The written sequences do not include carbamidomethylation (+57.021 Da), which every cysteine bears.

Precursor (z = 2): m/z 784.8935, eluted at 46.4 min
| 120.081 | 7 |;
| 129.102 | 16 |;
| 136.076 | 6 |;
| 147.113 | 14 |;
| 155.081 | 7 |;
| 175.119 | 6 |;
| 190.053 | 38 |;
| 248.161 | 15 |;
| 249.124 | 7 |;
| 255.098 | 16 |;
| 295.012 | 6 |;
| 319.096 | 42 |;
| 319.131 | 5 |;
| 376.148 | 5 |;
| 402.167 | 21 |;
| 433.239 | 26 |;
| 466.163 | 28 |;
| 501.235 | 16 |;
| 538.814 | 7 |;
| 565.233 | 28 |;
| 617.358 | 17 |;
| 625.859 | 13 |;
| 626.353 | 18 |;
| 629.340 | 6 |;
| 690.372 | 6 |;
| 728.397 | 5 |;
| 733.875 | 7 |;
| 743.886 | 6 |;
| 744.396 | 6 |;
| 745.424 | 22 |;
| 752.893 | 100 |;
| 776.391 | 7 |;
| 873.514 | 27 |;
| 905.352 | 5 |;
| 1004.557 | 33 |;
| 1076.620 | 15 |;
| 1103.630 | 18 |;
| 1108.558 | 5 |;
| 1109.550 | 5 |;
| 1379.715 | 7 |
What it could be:
1. [Acetyl]-M[Oxidation]EFVMKQALGGATK (0.99)
Monoisotopic mass: 1567.7738 Da | Precursor error: -0.9 ppm | Protein match: Complexin-1 (CPLX1, O14810) | Residues: 1-14 | Precursor neutral mass: 1567.772 Da | Stretches of unproven order: A8-L9, G10-A12
Matched peaks:
120.08	imm(F)
129.10	y1-H2O
147.11	y1
190.05	b1
248.16	y2
255.10	b2-CH4SO
319.10	b2
402.17	b3-CH4SO
433.24	y5
466.16	b3
501.24	b4-CH4SO
565.23	b4
617.36	y7
625.86	y12++
690.37	y13++
728.40	y8-NH3
745.42	y8
752.89	parent-CH4SO++
776.39	parent-NH3++
873.51	y9
1004.56	y10
1103.63	y11

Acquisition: The sample material stems from Homo sapiens. Proteins were proteolysed with trypsin. Fragmented by HCD.